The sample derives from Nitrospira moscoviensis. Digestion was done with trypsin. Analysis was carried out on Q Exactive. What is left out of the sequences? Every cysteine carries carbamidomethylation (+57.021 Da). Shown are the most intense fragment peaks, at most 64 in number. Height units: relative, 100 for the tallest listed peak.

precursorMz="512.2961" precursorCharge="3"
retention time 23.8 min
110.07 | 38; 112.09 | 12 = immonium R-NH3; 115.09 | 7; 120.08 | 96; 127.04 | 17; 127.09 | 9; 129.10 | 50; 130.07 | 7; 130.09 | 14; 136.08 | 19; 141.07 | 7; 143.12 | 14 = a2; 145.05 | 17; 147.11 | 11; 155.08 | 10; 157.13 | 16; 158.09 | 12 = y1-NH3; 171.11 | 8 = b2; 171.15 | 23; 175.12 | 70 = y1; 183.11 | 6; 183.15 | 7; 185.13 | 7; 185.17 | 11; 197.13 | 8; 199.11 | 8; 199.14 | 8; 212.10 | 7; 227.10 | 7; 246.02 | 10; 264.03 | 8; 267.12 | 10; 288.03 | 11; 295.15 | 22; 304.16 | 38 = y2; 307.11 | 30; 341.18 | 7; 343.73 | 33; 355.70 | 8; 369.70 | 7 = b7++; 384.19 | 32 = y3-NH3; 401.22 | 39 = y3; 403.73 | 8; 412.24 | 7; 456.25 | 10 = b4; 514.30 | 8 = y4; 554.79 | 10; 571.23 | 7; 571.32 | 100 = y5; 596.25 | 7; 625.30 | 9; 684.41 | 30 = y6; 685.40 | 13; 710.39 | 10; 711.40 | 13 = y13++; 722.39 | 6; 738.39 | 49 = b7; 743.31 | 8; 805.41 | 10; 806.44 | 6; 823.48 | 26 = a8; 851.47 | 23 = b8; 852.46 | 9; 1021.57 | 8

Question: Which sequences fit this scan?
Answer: LGERAPNLLGLPER (almost certain, 99%)

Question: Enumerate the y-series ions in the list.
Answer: y1, y2, y3, y4, y5, y6 and y13.

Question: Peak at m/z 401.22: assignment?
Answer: mz=401.22; ion=y3; description=the last 3 residues (PER), charge 1+

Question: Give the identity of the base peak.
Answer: m/z 571.32, ion y5, the last 5 residues (GLPER), charge 1+.